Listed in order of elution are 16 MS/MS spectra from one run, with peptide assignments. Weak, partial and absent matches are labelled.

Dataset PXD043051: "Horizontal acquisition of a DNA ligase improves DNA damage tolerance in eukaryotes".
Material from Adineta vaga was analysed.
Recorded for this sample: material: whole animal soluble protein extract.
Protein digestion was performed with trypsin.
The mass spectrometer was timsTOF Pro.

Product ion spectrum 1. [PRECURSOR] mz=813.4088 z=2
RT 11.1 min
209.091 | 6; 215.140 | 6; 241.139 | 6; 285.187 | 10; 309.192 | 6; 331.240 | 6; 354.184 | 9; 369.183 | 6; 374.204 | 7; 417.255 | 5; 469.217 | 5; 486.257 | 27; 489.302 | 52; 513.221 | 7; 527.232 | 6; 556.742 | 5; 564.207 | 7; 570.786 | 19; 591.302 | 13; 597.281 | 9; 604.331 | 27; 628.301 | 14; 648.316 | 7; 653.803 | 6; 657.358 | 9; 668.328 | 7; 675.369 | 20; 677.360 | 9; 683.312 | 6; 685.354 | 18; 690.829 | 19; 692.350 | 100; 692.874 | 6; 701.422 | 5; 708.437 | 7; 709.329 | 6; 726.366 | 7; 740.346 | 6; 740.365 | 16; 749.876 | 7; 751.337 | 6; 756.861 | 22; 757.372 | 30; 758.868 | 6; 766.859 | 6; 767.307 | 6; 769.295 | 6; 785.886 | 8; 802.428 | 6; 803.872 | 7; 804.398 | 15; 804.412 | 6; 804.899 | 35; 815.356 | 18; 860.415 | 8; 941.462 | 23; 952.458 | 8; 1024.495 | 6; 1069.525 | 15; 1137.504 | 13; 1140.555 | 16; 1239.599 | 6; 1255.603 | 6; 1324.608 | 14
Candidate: no confident match

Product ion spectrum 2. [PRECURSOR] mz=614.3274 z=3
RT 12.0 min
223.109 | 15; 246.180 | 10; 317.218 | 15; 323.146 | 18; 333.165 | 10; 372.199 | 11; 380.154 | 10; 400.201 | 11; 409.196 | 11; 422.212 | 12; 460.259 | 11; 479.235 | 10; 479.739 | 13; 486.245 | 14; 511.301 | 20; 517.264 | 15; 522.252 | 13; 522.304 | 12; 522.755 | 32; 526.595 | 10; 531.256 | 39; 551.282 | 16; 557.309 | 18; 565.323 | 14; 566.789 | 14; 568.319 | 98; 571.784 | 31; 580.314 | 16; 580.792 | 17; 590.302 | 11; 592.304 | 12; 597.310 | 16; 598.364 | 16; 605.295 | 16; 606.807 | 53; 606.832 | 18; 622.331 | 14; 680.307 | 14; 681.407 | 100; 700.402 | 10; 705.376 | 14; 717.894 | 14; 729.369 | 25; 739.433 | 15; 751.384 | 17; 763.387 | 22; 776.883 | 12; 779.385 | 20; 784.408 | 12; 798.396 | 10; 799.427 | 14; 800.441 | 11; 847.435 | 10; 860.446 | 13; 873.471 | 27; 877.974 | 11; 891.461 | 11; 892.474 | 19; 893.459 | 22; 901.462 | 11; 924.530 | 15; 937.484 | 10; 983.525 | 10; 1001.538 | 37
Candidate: SGVYK(cam)HTSGSVLGGHAVK
Confidence: tentative
Alternatives: SGVYKH(cam)TSGSVLGGHAVK - doubtful
Too few site-determining ions to place the modification firmly.
Fragment matches, taking the likeliest candidate: 681.407 y(7)+; 568.319 y(6)+; 531.256 b(10)++; 571.784 b(11)-H2O++; 729.369 b(6)+; 511.301 y(5)+; 323.146 int. GGHA; 580.792 b(11)++; 924.530 y(10)+; 317.218 y(3)+; 799.427 y(15)++; 486.245 int. YK(cam)H; 717.894 y(14)++; 522.252 b(10)-H2O++; 592.304 b(5)+; 798.396 b(16)++; 246.180 y(2)+

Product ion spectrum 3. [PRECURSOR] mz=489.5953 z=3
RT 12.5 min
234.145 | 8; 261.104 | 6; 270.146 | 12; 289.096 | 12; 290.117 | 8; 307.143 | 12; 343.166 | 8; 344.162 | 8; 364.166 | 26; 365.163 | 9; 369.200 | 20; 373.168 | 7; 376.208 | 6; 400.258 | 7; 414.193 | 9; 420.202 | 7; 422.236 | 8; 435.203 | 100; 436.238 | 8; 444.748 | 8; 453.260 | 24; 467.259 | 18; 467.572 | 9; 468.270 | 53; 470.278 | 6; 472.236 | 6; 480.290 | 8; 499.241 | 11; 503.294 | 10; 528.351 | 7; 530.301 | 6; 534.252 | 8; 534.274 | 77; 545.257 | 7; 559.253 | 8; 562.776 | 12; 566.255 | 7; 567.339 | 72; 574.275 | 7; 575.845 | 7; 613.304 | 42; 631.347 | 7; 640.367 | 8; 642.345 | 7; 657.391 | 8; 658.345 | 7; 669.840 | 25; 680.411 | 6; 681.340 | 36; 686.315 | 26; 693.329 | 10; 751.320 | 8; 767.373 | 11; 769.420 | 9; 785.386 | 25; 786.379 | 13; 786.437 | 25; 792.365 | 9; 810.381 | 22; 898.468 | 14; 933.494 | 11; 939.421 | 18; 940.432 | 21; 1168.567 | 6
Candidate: KLTK(cam)EEFVAGC(cam)K
Confidence: leaning
Alternatives: -
Fragment matches: 435.203 y(4)+; 534.274 y(5)+; 613.304 y(10)++; 681.340 y(6)+; 364.166 y(3)+; 786.437 b(6)+; 669.840 y(11)++; 810.381 y(7)+; 940.432 y(8)+ M+1; 467.259 b(7)++; 939.421 y(8)+; 562.776 y(9)++; 289.096 int. AGC(cam); 307.143 y(2)+; 933.494 b(7)+; 769.420 b(6)-NH3+; 792.365 y(7)-H2O+; 657.391 b(5)+; 640.367 b(5)-NH3+; 290.117 y(2)-NH3+; 528.351 b(4)+; 545.257 int. TK(cam)EE; 400.258 int. LTK(cam)

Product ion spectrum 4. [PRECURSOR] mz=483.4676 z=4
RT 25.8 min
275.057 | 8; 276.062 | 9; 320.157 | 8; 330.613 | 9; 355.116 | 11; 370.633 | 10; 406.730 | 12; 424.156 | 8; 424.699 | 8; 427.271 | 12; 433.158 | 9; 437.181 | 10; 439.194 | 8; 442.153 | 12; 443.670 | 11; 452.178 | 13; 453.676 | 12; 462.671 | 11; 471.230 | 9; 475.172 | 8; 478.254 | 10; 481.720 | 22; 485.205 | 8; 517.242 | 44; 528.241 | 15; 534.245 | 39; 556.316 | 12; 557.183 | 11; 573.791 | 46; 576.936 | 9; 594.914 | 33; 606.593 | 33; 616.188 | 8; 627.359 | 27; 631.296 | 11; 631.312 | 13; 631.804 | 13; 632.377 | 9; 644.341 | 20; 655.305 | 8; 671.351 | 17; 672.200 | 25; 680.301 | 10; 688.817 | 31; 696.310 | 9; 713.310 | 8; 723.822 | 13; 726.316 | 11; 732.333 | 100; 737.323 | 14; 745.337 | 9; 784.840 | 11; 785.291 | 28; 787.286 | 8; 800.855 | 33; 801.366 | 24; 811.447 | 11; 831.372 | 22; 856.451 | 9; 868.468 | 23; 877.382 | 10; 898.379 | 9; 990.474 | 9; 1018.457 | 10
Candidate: unassigned

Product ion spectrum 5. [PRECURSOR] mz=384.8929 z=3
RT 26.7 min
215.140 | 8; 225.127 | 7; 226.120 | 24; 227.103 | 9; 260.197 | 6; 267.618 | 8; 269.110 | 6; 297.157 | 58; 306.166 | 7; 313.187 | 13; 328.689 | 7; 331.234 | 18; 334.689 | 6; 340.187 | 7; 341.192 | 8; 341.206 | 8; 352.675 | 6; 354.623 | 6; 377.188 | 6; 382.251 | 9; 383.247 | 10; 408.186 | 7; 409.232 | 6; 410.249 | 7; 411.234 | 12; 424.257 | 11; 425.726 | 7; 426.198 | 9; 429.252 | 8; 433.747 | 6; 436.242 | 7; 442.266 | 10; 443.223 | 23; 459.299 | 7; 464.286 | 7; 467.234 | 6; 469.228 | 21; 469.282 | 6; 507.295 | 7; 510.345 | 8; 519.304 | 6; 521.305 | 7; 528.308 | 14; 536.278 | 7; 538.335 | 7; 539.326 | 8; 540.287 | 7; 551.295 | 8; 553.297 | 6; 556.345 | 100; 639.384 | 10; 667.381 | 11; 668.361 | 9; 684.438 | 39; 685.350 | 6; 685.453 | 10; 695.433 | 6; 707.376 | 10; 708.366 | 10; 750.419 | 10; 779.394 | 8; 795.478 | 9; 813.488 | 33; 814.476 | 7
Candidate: PELEKPQAIK
Confidence: confident
Alternatives: -
Error: +1.6 ppm
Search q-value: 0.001
Stretches of unproven order: P6-Q7, I9-K10
Fragment matches: 556.345 y(5)+; 297.157 int. PQA; 684.438 y(6)+; 813.488 y(7)+; 469.228 b(4)+; 331.234 y(3)+; 528.308 y(9)++; 313.187 int. QAI; 442.266 y(4)-NH3+; 227.103 b(2)+; 795.478 y(7)-H2O+; 340.187 b(3)+; 519.304 y(9)-H2O++; 260.197 y(2)+

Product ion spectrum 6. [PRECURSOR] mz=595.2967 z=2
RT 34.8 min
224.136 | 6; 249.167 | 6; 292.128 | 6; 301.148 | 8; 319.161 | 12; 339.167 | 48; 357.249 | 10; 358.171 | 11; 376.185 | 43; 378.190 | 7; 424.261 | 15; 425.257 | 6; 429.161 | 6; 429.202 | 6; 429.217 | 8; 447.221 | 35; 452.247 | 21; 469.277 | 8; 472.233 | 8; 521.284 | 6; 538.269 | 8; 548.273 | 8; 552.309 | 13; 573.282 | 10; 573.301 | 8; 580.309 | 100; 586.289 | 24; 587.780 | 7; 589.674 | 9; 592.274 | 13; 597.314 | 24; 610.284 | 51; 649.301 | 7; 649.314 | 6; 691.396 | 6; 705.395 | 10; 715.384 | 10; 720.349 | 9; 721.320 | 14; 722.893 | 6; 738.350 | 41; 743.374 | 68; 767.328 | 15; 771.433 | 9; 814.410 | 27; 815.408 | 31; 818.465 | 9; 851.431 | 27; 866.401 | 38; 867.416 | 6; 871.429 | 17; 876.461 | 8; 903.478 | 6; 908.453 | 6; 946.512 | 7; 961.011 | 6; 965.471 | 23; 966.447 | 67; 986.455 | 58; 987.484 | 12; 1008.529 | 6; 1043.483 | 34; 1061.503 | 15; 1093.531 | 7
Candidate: unidentified

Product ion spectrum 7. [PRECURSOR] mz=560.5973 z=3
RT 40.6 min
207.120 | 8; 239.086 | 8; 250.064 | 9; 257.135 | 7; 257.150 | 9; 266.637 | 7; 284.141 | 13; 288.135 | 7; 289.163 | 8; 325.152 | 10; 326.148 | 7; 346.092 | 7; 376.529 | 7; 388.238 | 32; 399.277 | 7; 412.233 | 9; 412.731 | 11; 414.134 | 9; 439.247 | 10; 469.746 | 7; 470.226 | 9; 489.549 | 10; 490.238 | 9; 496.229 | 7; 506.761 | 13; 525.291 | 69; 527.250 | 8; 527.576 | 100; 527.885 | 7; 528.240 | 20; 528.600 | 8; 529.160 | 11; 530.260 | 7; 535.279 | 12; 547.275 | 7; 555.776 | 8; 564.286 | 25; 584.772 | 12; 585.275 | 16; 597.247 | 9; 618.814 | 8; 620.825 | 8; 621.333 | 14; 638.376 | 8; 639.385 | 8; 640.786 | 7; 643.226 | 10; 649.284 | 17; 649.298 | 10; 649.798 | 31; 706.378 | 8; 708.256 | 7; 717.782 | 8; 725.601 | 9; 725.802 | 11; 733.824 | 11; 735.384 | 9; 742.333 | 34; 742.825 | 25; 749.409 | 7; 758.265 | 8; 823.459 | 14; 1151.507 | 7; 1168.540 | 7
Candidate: VPWEDDN(deam)GQIHVNR
Confidence: confident
Alternatives: -
Error: +0.1 ppm
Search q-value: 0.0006
Stretches of unproven order: G8-Q9, H11-V12, N13-R14
Fragment matches: 527.576 y(13)+++; 525.291 y(4)+; 742.333 y(12)++; 585.275 y(10)++ M+1; 823.459 y(7)+; 584.772 y(10)++; 733.824 y(12)-NH3++; 649.298 y(11)++; 412.233 y(7)++; 289.163 y(2)+; 638.376 y(5)+; 758.265 int. PWEDDN(deam); 1168.540 y(10)+; 469.746 y(8)++; 640.786 y(11)-NH3++; 346.092 int. DDN(deam); 1151.507 y(10)-NH3+; 749.409 y(6)-NH3+

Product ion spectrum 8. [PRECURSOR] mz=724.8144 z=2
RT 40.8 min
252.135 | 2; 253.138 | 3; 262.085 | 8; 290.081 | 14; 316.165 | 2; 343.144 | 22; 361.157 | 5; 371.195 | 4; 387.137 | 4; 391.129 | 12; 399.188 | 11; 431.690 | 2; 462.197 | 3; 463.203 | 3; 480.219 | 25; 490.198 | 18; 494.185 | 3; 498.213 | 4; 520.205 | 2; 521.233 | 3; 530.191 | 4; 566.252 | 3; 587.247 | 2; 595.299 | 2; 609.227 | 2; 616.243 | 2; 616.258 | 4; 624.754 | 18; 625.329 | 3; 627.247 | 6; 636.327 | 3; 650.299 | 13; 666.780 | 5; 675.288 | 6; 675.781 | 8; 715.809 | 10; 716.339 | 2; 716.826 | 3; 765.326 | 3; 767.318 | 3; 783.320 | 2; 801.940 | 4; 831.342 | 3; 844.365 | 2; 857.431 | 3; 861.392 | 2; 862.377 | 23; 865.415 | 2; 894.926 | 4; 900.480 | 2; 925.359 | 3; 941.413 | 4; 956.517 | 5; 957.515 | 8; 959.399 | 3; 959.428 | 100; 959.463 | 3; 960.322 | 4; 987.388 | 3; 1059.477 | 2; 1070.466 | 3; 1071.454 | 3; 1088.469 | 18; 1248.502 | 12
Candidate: VTC(cam)EPPDGMEWK
Confidence: leaning
Alternatives: ISC(cam)EPPDGMEWK - doubtful
The fragments do not clearly separate these candidates.
Fragment matches, taking the likeliest candidate: 959.428 y(8)+; 480.219 y(8)++; 862.377 y(7)+; 343.144 b(3)-H2O+; 1088.469 y(9)+; 490.198 b(4)+; 624.754 y(10)++; 290.081 int. C(cam)E; 650.299 y(5)+; 391.129 int. TC(cam)E; 1248.502 y(10)+; 715.809 precursor-H2O++; 262.085 int. TC(cam); 675.288 y(11)++; 627.247 int. PPDGME; 361.157 b(3)+; 941.413 y(8)-H2O+; 530.191 int. PDGME; 1070.466 y(9)-H2O+; 765.326 y(6)+; 987.388 b(9)+; 959.399 a(9)+; 1071.454 y(9)-NH3+; 587.247 b(5)+; 844.365 y(7)-H2O+; 431.690 y(7)++; 316.165 y(2)-NH3+; 616.243 y(10)-NH3++

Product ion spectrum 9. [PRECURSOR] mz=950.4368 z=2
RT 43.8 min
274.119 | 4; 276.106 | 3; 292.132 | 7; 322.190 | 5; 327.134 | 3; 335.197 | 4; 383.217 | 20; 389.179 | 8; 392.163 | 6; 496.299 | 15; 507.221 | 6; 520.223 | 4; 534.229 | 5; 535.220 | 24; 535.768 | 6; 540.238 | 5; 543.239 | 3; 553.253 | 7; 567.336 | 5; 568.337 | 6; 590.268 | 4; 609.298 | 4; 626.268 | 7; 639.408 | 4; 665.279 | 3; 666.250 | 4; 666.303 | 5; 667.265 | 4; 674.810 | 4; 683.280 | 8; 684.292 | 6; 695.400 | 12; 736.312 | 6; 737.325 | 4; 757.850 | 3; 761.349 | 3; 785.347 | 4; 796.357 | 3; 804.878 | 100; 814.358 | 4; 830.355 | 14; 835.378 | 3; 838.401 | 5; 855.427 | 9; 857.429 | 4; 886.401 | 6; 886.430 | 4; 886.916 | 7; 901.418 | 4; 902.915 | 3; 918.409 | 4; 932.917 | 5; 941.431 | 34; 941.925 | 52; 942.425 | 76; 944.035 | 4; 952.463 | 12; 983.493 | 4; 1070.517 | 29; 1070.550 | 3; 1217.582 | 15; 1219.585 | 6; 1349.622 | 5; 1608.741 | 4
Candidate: QYPYMFSQC(cam)QAIHAR
Confidence: confident
Alternatives: -
Error: +1.8 ppm
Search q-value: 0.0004
Stretches of unproven order: H13-R15
Fragment matches: 804.878 y(13)++; 942.425 precursor-NH3++ M+1; 941.925 precursor-NH3++; 941.431 precursor-H2O++; 1070.517 y(9)+; 535.220 b(4)-NH3+; 383.217 y(3)+; 1217.582 y(10)+; 496.299 y(4)+; 830.355 b(6)+; 695.400 y(6)+; 855.427 y(7)+; 389.179 b(3)+; 683.280 b(5)+; 292.132 b(2)+; 626.268 int. PYMFS; 392.163 int. PYM; 535.768 y(9)++; 886.401 y(14)++; 666.303 y(11)-NH3++; 567.336 y(5)+; 838.401 y(7)-NH3+; 322.190 int. AIH; 534.229 b(4)-H2O+; 274.119 b(2)-H2O+; 983.493 y(8)+; 666.250 b(5)-NH3+; 1608.741 y(13)+; 674.810 y(11)++; 609.298 y(10)++; 665.279 b(5)-H2O+; 796.357 y(13)-NH3++

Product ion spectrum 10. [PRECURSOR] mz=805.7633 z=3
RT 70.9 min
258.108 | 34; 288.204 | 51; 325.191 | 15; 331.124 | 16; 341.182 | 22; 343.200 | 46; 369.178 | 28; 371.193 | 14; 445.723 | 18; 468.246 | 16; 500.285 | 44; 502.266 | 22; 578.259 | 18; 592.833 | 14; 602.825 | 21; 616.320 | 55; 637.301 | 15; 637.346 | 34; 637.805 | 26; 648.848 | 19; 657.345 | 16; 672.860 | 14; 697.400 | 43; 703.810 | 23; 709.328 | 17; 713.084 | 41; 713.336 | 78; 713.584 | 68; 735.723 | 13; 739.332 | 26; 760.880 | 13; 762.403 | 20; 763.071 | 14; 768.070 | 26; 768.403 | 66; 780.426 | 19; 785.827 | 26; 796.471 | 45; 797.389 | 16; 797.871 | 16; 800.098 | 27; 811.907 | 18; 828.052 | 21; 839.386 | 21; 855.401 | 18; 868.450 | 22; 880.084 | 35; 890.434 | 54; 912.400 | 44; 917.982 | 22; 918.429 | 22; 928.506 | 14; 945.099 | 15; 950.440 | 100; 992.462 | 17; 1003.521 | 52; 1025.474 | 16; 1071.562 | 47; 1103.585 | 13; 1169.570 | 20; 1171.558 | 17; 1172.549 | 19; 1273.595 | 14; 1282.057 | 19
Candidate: IPGHEGIGEIVELGSMVGN(deam)HLKK
Confidence: leaning
Alternatives: -
Fragment matches: 768.403 y(22)+++ M+1; 616.320 b(12)++; 890.434 b(9)+; 1003.521 b(10)+; 1071.562 y(10)+; 796.471 y(7)+; 697.400 y(6)+; 800.098 precursor-NH3+++; 768.070 y(22)+++; 502.266 b(10)++; 445.723 b(9)++; 657.345 y(12)++; 592.833 y(11)++; 672.860 b(13)++

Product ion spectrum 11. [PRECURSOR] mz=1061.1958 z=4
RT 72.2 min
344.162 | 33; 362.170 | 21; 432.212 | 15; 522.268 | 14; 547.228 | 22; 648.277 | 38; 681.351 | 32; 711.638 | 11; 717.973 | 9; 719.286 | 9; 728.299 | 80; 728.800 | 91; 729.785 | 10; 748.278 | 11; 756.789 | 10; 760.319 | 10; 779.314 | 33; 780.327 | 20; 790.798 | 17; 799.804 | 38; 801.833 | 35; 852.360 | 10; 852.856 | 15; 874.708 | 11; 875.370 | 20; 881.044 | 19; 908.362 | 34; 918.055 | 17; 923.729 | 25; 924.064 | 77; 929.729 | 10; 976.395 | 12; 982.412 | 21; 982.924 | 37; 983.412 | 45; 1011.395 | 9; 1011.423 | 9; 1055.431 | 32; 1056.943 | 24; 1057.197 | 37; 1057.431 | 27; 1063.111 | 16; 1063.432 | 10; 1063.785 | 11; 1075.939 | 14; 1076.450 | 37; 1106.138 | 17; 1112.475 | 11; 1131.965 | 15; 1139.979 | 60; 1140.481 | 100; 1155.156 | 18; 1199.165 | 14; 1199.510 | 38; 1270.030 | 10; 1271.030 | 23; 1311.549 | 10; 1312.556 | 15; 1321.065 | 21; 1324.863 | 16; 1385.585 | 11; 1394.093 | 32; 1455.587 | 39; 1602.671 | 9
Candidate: unidentified

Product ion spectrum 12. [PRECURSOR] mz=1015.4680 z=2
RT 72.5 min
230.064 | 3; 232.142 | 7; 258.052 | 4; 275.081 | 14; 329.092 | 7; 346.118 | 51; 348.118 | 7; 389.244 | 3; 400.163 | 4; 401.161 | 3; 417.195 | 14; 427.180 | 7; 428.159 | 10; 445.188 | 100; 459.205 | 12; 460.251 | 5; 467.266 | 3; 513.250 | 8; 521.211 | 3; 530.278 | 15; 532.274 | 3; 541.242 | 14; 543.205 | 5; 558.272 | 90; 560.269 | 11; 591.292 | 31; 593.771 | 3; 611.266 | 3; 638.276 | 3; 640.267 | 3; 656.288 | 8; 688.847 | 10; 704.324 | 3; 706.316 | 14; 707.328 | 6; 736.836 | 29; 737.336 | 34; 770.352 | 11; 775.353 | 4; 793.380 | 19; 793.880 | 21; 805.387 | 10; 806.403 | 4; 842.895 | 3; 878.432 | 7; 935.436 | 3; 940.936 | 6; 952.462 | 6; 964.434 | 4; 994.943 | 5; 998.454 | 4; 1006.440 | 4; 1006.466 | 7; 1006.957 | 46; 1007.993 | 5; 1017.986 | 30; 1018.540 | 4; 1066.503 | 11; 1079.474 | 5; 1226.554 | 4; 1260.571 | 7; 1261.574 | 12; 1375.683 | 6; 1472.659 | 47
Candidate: C(pam)NAVVPDGHNFVDMLDGR
Confidence: leaning
Alternatives: -
Fragment matches: 558.272 b(5)+; 1472.659 y(13)+; 1006.957 precursor-NH3++; 737.336 y(13)++ M+1; 591.292 y(5)+; 736.836 y(13)++; 530.278 a(5)+; 706.316 y(6)+; 541.242 b(5)-NH3+; 459.205 b(4)+; 770.352 b(7)+; 1066.503 y(9)+; 805.387 y(7)+; 232.142 y(2)+; 1006.466 precursor-H2O++; 1260.571 y(11)+; 952.462 y(8)+; 460.251 y(4)+; 964.434 b(9)+; 935.436 y(8)-NH3+; 521.211 int. PDGHN; 593.771 y(10)-NH3++

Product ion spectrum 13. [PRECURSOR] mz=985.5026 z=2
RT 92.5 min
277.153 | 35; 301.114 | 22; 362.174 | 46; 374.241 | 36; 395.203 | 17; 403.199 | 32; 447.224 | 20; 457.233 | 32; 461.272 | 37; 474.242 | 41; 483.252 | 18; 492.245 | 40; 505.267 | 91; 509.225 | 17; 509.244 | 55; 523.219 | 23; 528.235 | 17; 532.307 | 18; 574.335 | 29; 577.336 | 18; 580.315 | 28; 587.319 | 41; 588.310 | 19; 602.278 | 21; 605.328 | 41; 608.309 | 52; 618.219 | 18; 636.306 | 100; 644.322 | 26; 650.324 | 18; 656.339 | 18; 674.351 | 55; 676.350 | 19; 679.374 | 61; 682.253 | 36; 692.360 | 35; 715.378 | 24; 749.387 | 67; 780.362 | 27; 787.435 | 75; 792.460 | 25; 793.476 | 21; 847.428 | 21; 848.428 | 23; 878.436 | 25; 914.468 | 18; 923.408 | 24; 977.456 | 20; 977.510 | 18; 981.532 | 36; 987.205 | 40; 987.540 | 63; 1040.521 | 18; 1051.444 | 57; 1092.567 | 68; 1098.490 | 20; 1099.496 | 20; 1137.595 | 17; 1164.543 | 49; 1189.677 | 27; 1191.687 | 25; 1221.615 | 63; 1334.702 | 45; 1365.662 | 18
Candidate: YLIDMIEN(deam)GQIFASINK
Confidence: leaning
Alternatives: YLIDMIENGQ(deam)IFASINK - doubtful
Too few site-determining ions to place the modification firmly.
Fragment matches, taking the likeliest candidate: 636.306 b(5)+; 505.267 b(4)+; 1092.567 y(10)+; 749.387 b(6)+; 1221.615 y(11)+; 679.374 y(6)+; 608.309 a(5)+; 1334.702 y(12)+; 461.272 y(4)+; 374.241 y(3)+; 277.153 b(2)+; 878.436 b(7)+; 792.460 y(7)+; 301.114 int. N(deam)GQ; 847.428 y(15)++; 532.307 y(5)+

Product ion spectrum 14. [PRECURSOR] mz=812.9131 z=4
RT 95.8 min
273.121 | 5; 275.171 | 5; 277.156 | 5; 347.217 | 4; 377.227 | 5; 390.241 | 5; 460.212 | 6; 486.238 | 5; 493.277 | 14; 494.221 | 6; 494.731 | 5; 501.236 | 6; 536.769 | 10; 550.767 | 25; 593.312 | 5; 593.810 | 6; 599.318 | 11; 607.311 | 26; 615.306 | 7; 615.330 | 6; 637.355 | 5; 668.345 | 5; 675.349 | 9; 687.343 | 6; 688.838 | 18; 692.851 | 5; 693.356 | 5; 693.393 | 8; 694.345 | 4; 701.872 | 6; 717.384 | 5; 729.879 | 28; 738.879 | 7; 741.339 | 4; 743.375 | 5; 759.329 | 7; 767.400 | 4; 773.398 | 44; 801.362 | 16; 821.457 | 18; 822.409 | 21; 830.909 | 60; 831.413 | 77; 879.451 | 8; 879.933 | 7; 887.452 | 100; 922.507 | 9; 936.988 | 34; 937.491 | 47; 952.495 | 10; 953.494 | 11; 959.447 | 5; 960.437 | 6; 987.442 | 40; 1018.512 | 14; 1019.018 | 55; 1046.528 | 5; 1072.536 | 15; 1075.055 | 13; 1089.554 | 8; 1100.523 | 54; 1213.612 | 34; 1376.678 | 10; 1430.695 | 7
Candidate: LQ(deam)EEKADWVIYVIDSGQALHMQSIFAGAK
Confidence: tentative
Alternatives: LQ(deam)EEKADWIVYVIDSGQALHMQSIFAGAK - doubtful
The peaks leave doubt about the order of one residue pair.
Fragment matches, taking the likeliest candidate: 887.452 y(17)++; 831.413 y(16)++ M+1; 830.909 y(16)++; 1100.523 b(9)+; 937.491 y(18)++ M+1; 773.398 y(15)++; 1213.612 b(10)+; 936.988 y(18)++; 729.879 y(14)++; 607.311 b(10)++; 550.767 b(9)++; 822.409 y(16)-NH3++; 688.838 b(11)++; 821.457 y(8)+; 1072.536 y(10)-NH3+; 1018.512 y(19)++; 493.277 y(5)+; 1075.055 y(20)++; 953.494 y(9)+ M+1; 952.495 y(9)+; 1376.678 b(11)+; 536.769 y(10)-NH3++; 1089.554 y(10)+; 693.393 y(7)+; 501.236 b(8)++; 593.810 y(11)-NH3++ M+1; 693.356 y(13)-NH3++ M+1; 275.171 y(3)+; 692.851 y(13)-NH3++; 273.121 int. SGQ; 277.156 int. IY; 593.312 y(11)-NH3++

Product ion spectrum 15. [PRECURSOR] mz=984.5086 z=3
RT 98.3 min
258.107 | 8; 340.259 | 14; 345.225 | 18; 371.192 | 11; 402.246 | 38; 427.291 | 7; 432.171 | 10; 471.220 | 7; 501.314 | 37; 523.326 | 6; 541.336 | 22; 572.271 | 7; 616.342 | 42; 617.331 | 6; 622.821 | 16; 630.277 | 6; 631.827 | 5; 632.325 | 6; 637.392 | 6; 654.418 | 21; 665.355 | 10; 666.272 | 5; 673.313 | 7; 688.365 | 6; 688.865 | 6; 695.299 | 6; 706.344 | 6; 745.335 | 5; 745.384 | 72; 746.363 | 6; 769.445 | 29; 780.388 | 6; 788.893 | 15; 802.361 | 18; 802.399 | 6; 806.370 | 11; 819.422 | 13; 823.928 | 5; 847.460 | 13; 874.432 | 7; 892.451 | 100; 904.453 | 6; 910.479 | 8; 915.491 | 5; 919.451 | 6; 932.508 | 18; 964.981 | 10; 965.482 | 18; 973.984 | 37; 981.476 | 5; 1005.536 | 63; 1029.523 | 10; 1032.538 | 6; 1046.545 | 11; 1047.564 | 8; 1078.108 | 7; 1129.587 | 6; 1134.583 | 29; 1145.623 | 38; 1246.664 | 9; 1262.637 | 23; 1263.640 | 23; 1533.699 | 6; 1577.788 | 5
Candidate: unknown

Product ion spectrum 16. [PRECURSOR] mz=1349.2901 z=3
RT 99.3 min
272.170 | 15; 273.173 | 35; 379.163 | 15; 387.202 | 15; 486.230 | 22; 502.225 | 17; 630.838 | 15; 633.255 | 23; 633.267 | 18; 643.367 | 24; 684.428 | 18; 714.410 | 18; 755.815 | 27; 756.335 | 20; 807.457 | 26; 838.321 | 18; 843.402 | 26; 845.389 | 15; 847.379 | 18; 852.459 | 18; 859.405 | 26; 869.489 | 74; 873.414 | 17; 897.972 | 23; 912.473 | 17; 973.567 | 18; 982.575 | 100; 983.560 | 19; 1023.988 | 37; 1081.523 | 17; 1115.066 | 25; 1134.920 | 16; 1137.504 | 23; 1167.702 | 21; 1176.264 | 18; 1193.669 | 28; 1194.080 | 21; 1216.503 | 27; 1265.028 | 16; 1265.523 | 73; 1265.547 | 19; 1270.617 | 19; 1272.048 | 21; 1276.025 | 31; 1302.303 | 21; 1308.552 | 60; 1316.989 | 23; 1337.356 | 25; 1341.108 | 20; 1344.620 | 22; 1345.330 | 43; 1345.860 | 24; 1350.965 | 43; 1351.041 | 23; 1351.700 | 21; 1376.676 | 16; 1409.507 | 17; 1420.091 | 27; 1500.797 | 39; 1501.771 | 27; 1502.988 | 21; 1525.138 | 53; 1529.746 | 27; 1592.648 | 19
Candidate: QSWLLTGVLPNGYSPPGSFC(cam)FDLFC(cam)DDQPIMDDPR isolated at M+1
Confidence: tentative
Alternatives: QSWLLTGVLPN(deam)GYSPPGSFC(cam)FDLFC(cam)DDQPIMDDPR - doubtful
Either deamidation, or the instrument picked a heavier isotope.
Fragment matches, taking the likeliest candidate: 1265.523 y(21)++ M+1; 1308.552 y(22)++; 1216.503 y(20)++; 843.402 y(7)+; 486.230 y(8)++; 633.267 y(5)+; 502.225 y(4)+; 1265.028 y(21)++; 272.170 y(2)+; 387.202 y(3)+